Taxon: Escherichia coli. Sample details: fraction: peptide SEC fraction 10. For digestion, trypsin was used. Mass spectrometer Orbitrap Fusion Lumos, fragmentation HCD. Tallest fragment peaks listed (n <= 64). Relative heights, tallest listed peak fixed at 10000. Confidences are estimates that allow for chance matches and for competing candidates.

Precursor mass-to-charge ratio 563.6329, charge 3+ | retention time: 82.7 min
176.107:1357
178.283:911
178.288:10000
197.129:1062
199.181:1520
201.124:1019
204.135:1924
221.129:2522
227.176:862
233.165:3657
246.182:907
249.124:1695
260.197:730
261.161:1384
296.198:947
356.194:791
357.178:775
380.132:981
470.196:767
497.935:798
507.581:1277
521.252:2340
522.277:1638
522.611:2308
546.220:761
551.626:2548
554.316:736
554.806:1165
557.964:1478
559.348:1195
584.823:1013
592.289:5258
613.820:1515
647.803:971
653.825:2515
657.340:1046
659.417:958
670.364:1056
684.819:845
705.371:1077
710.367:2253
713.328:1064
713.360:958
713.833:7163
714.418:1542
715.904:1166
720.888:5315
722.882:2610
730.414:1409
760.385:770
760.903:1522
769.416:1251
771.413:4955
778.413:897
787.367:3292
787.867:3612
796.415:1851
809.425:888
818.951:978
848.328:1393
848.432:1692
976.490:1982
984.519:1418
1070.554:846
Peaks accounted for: 221.129 a2, 249.124 b2, 521.252 y4, 584.823 b10^2, 592.289 y5, 613.820 y10^2, 670.364 y11^2, 705.371 y6, 720.888 y12^2, 771.413 y13^2, 848.432 y7, 976.490 y8, 984.519 b8
Possible sequences:
- FTTIHIQE(+14.02)LAC(+57.02)VSR (90%)
Mods: methylation on E8 and carbamidomethylation on C11
Chemical formula: C74H121N21O22S
Theoretical neutral mass: 1687.8716 Da
Mass error: +3.1 ppm
Explained intensity: 27%
Bonds covered: 9 of 13
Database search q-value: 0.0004
Protein: DNA-directed RNA polymerase subunit beta (rpoB, P0A8V4)
Residues whose order the peaks leave open: H5-I6, C11-R14